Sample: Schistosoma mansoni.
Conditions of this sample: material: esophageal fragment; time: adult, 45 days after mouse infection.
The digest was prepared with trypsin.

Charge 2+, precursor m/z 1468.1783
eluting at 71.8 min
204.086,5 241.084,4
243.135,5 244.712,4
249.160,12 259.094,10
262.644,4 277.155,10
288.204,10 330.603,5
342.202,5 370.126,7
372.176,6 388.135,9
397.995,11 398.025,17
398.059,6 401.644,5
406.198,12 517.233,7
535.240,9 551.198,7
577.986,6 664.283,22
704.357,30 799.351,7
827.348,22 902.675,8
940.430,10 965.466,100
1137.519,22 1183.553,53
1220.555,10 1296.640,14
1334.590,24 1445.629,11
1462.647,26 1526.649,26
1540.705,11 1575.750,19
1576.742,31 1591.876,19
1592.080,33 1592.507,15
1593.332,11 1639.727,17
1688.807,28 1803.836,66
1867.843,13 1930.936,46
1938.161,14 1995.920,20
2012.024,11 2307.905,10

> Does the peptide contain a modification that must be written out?
Yes. Mods: oxidation on M14.

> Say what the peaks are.
288.204 -> y2, 704.357 -> y6, 965.466 -> y8, 1137.519 -> y10, 1526.649 -> y13, 1639.727 -> y14, 1867.843 -> y16, 277.155 -> b2, 406.198 -> b3, 535.240 -> b4, 664.283 -> b5, 827.348 -> b6, 940.430 -> b7, 1183.553 -> b9, 1296.640 -> b10, 1220.555 -> y11-CH4SO, 1334.590 -> y12-CH4SO, 1575.750 -> y14-CH4SO, 517.233 -> b4-H2O, 249.160 -> a2, 799.351 -> a6, 241.084 -> int. EE-H2O, 243.135 -> int. LE, 259.094 -> int. EE, 342.202 -> int. DLL, 370.126 -> int. EEE-H2O, 372.176 -> int. LEE, 388.135 -> int. EEE, 551.198 -> int. EEEY, 1576.742 -> y14-CH4SO iso1

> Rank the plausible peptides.
YLEEEYIKDLLQNM[Oxidation]GDNFSAEEIR, probability 90%

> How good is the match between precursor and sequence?
The m/z should be 1468.1869 in theory, so the error is -5.9 ppm.

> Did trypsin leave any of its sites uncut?
1, located after K8.